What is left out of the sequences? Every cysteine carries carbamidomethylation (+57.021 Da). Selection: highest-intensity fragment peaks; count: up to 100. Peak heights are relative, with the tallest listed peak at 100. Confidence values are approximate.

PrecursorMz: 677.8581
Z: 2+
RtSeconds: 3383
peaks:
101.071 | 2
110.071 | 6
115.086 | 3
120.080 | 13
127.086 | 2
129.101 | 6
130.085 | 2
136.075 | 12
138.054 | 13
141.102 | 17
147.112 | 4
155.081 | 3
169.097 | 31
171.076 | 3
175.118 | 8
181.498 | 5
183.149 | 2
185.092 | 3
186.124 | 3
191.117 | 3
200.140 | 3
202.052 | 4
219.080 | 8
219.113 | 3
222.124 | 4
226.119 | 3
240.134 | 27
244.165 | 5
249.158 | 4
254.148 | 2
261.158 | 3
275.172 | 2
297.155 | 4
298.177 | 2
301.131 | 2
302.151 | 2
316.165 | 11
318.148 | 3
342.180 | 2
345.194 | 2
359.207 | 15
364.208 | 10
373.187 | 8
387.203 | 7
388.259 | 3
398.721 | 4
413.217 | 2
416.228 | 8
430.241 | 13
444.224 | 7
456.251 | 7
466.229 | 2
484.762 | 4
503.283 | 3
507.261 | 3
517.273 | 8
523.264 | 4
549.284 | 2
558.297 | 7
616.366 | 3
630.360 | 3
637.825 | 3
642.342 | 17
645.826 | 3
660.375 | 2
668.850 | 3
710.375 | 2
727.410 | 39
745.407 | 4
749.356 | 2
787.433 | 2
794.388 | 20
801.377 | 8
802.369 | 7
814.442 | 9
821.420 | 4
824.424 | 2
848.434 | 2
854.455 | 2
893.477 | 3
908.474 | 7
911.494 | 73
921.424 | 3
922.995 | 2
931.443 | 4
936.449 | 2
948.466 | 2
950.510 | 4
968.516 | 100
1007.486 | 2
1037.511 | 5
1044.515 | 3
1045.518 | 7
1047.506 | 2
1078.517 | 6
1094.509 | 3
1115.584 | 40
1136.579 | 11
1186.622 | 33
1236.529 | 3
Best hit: APAFGPSPLSPASR
Confidence: secure, 99%
Theoretical neutral mass: 1353.7041 Da; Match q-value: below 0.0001; Source protein: NLI interacting factor family phosphatase (TGME49_202550, S8F348); Residues: 1909-1922; Taxon: Toxoplasma gondii
Peak identities: y10 at 968.516, y9 at 911.494, y11 at 1115.584, y7 at 727.410, y12 at 1186.622, b2 at 169.097, b3 at 240.134, a2 at 141.102, y13^2+ at 642.342, a4 at 359.207, immonium F at 120.080, y4 at 430.241, y3-NH3 at 316.165, y7^2+ at 364.208, y8 at 814.442, internal PAFG at 373.187, y5 at 517.273, a5 at 416.228, y1 at 175.118, b5 at 444.224, b4 at 387.203, y9^2+ at 456.251, y11^2+ at 558.297, y10^2+ at 484.762, b3-H2O at 222.124, b6-H2O at 523.264, y8-H2O^2+ at 398.721, y10-H2O at 950.510, prec-H2O^2+ at 668.850, internal GP at 155.081, y6 at 630.360, internal AF-CO at 191.117, internal PS at 185.092, y9-H2O at 893.477, internal AF at 219.113, y4-NH3 at 413.217, internal FGP at 302.151, internal SPL at 298.177, internal GP-CO at 127.086

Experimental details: Sample source (organism): Toxoplasma gondii ME49. Experimental condition: strain: ME49; extract: in-gel tryptic digest. Digestion enzyme: trypsin. Spectra from Orbitrap Eclipse.